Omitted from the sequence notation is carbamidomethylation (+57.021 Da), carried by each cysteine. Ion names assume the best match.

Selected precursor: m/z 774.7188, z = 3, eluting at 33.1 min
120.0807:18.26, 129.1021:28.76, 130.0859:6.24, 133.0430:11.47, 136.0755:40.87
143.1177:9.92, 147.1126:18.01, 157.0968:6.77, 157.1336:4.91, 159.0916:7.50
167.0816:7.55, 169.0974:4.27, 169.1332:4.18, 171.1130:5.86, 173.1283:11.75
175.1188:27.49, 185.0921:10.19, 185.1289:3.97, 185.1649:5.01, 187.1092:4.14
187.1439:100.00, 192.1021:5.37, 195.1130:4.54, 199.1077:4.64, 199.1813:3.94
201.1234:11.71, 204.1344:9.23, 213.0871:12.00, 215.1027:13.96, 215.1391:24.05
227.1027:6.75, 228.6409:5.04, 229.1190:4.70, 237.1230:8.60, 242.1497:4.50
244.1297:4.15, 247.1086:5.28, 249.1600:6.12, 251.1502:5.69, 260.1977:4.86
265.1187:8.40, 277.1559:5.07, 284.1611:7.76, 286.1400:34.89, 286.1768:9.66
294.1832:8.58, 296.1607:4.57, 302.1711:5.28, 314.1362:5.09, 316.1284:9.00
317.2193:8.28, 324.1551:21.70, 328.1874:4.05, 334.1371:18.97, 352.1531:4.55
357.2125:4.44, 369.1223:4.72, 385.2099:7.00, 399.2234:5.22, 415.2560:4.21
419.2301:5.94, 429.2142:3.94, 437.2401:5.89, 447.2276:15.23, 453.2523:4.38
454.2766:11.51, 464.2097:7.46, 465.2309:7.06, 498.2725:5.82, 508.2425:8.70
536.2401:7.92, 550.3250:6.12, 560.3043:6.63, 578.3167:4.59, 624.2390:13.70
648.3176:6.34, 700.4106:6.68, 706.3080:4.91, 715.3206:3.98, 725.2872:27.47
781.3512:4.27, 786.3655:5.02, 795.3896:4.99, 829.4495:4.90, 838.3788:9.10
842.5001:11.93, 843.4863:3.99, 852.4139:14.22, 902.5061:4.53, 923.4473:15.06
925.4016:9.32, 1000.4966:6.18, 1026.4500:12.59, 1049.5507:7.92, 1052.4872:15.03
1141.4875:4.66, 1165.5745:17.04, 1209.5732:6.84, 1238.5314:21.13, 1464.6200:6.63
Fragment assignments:
Imm-F: 120.08
y1-H2O: 129.10
y1-NH3: 130.09
Imm-C(cam): 133.04
Imm-Y: 136.08
y1: 147.11
y2-NH3: 187.11
a2: 187.14
y2: 204.13
b2: 215.14
b3: 286.18
y3: 317.22
int LDK: 357.21
y4: 454.28
y6: 700.41
y7: 829.45
b9: 1000.50
y9: 1049.55
y10: 1209.57
Shortlist: {"TIALDKDDQICGYEFVHLGK": 0.99}
PTMs: only the fixed ones
Elemental formula: C103H160N26O33S
Theoretical neutral mass: 2321.1362 Da
Error: -0.7 ppm
Bond coverage: 11 of 19
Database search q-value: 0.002
Order taken from the database: T1-I2, L4-Q9, G12-Y13, F15-V16
Further peaks fit a co-eluting peptide: VDAVLEAGFGSDELK, charge 2, m/z 775.39; its peaks: b2 215.10, y2 260.20, b3 286.14, b4 385.21, y6 648.32, y7 795.39, y8 852.41, y9 923.45, y10 1052.49, y11 1165.57

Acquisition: The protease here was trypsin. MS2 spectra: HCD, acquired on Q Exactive HF.